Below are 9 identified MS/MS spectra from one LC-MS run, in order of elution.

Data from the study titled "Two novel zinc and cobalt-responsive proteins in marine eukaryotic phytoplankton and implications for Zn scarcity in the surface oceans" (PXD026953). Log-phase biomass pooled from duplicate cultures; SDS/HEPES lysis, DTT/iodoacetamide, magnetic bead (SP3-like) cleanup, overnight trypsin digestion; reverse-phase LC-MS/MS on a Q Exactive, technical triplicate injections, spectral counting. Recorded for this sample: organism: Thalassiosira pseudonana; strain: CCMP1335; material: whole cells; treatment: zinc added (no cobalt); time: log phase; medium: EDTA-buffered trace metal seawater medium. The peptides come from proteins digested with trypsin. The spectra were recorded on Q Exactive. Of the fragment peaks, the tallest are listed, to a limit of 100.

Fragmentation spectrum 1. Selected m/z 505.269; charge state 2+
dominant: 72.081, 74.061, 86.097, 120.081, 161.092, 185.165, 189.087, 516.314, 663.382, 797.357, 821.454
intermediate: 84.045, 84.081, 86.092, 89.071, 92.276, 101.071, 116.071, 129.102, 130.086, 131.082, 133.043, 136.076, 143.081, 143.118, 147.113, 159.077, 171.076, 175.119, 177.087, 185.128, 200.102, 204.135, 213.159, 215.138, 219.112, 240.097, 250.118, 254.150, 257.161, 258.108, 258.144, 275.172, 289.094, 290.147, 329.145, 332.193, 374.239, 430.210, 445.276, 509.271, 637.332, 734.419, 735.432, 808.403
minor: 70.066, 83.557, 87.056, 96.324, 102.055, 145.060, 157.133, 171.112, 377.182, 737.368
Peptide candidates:
- TSSAFAAVQK (almost certain)
Chemical formula: C44H72N12O15 | Backbone bonds with an ion: 8 of 9
Fragment annotation: 72.081 immonium V, 74.061 a1, 84.045 immonium Q-NH3, 84.081 immonium K-NH3, 101.071 immonium Q, 120.081 immonium F, 129.102 y1-H2O, 130.086 y1-NH3, 131.082 int SA-CO, 143.081 int AA, 143.118 int AV-CO, 147.113 y1, 159.077 int SA, 161.092 a2, 171.076 b2-H2O, 171.112 int AV, 189.087 b2, 219.112 int AF, 257.161 y2-H2O, 258.108 b3-H2O, 258.144 y2-NH3, 275.172 y2, 290.147 int AFA, 329.145 b4-H2O, 332.193 y6++, 374.239 y3, 377.182 int SAFA, 445.276 y4, 516.314 y5, 663.382 y6, 734.419 y7, 821.454 y8

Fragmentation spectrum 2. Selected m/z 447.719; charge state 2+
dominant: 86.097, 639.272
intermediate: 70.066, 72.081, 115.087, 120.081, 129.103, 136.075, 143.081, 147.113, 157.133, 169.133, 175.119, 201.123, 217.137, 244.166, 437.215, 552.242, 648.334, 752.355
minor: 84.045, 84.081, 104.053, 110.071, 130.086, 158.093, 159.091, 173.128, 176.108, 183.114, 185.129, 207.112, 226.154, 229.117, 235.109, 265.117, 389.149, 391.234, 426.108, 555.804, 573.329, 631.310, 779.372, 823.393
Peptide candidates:
- AALSDFDR (almost certain)
Chemical formula: C38H59N11O14 | Backbone bonds with an ion: 6 of 7
Fragment annotation: 86.097 immonium L/I, 115.087 a2, 120.081 immonium F, 143.081 b2, 157.133 int AL-CO, 158.093 y1-NH3, 173.128 int LS-CO, 175.119 y1, 183.114 int LS-H2O, 185.129 int AL, 201.123 int LS, 437.215 y3, 552.242 y4, 639.272 y5, 752.355 y6, 823.393 y7

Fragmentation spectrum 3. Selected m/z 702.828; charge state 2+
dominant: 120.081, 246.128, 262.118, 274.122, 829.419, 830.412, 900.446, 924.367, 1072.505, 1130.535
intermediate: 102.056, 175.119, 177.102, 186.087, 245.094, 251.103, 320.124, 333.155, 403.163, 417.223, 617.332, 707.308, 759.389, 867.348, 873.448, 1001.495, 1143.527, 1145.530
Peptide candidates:
- FNAGDAPDSLGANR (almost certain)
Chemical formula: C58H89N19O22 | Backbone bonds with an ion: 7 of 13
Fragment annotation: 120.081 immonium F, 175.119 y1, 186.087 int NA, 245.094 b2-NH3, 262.118 b2, 333.155 b3, 417.223 y4, 617.332 y6, 829.419 y8, 900.446 y9, 1072.505 y11, 1143.527 y12
Likely interfering peptide: GFDYGC[Carbamidomethyl]SDAVC[Carbamidomethyl]R, charge 2, m/z 703.78; its peaks: 320.124 b3, 707.308 y6, 867.348 y7, 924.367 y8

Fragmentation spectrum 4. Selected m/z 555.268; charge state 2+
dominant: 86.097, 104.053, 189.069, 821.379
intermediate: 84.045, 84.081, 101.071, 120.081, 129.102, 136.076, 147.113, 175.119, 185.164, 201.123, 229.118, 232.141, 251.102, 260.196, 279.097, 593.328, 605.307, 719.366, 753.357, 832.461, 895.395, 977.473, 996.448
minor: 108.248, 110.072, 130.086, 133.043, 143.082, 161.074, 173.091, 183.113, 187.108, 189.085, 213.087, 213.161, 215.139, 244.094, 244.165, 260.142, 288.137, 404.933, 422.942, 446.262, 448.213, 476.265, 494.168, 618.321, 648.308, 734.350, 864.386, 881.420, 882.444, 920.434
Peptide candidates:
- LDQC[Carbamidomethyl]FADLK (almost certain)
Chemical formula: C48H76N12O16S | Backbone bonds with an ion: 7 of 8
Fragment annotation: 84.045 immonium Q-NH3, 84.081 immonium K-NH3, 86.097 immonium L/I, 101.071 immonium Q, 120.081 immonium F, 129.102 y1-H2O, 130.086 y1-NH3, 133.043 immonium C(cam), 147.113 y1, 201.123 a2, 229.118 b2, 260.196 y2, 446.262 y4, 494.168 int C[Carbamidomethyl]FAD, 593.328 y5, 753.357 y6, 864.386 y7-NH3, 881.420 y7, 996.448 y8

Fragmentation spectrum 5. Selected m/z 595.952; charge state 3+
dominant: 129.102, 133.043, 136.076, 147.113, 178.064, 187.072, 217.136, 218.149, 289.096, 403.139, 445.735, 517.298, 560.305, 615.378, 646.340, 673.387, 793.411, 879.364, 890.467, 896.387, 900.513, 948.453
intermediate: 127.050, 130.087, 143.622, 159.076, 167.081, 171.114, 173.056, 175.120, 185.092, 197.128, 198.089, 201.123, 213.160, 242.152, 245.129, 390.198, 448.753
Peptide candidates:
- GDNGVHASASPFEGLAEK (highly likely)
Chemical formula: C76H116N22O28 | Backbone bonds with an ion: 6 of 17
Fragment annotation: 129.102 y1-H2O, 130.087 y1-NH3, 147.113 y1, 173.056 b2, 242.152 int GLA, 445.735 y8++, 517.298 y5, 646.340 y6, 793.411 y7, 879.364 b10-NH3, 890.467 y8, 896.387 b10
Likely interfering peptide: C[Carbamidomethyl]QNILGLGDAK, charge 2, m/z 594.81; its peaks: 218.149 y2, 289.096 b2, 390.198 y4, 403.139 b3, 560.305 y6, 673.387 y7, 900.513 y9

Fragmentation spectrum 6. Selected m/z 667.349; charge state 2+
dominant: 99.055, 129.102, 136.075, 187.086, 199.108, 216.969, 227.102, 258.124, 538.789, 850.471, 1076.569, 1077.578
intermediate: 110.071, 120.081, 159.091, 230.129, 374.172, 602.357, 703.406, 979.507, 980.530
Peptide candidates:
- AWPEFTSILNR (almost certain)
Chemical formula: C62H92N16O17 | Backbone bonds with an ion: 5 of 10
Fragment annotation: 120.081 immonium F, 159.091 immonium W, 199.108 int PE-CO, 227.102 int PE, 230.129 a2, 258.124 b2, 374.172 int PEF, 538.789 y9++, 602.357 y5, 703.406 y6, 850.471 y7, 979.507 y8, 1076.569 y9, 1077.578 y9 isotope

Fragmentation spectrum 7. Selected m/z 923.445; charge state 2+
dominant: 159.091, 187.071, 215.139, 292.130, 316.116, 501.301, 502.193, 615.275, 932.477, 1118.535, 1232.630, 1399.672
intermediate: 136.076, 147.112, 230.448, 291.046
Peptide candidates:
- DAEWLLGEWNMPSAVK (almost certain)
Chemical formula: C84H124N20O25S | Backbone bonds with an ion: 8 of 15
Fragment annotation: 147.112 y1, 159.091 immonium W, 187.071 b2, 316.116 b3, 501.301 y5, 502.193 b4, 615.275 b5, 932.477 y8, 1118.535 y10

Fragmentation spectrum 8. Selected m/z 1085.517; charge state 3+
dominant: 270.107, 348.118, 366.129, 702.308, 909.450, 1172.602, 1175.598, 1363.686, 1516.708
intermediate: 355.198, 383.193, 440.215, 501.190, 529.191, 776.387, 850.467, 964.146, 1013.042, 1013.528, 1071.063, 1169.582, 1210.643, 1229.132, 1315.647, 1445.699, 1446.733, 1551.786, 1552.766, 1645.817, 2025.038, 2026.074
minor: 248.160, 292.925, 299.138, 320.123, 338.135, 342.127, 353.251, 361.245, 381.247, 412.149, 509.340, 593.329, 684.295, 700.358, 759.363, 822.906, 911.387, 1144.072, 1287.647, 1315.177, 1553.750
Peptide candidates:
- DSYYPGDIGFDPLGLKPEDPEELNTMITK (highly likely)
Chemical formula: C146H220N32O50S | Backbone bonds with an ion: 13 of 28
Fragment annotation: 248.160 y2, 270.107 int PGD, 320.123 int GFD, 338.135 a3, 342.127 int PED, 348.118 b3-H2O, 355.198 int KPE, 361.245 y3, 366.129 b3, 381.247 int PLGL, 383.193 int PGDI, 440.215 int PGDIG, 529.191 b4, 593.329 y5, 822.906 y14++, 909.450 b17-H2O++, 911.387 b8, 1013.042 y18++, 1144.072 y20++, 1172.602 y21++, 1175.598 y10, 1229.132 y22++, 1315.177 y24++, 1363.686 y25++, 1516.708 y13, 2025.038 y18

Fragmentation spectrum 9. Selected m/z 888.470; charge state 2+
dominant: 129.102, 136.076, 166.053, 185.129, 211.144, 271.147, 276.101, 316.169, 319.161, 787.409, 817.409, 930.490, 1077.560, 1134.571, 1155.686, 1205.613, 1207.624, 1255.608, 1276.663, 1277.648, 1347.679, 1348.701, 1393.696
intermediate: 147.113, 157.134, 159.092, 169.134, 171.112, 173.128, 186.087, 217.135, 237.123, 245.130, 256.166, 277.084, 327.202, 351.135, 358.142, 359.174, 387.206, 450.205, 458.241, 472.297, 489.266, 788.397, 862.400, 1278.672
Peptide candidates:
- LAMLAAAGFLAQEAVDGK (almost certain)
Chemical formula: C79H130N20O24S | Backbone bonds with an ion: 12 of 17
Fragment annotation: 129.102 y1-H2O, 147.113 y1, 157.134 a2, 171.112 int AV, 185.129 b2, 217.135 int ML-CO, 245.130 int ML, 256.166 int LAA, 316.169 b3, 319.161 y3, 327.202 int LAAA, 387.206 int AMLA, 489.266 y5, 787.409 y16-H2O++, 817.409 y8, 930.490 y9, 1077.560 y10, 1134.571 y11, 1205.613 y12, 1276.663 y13, 1347.679 y14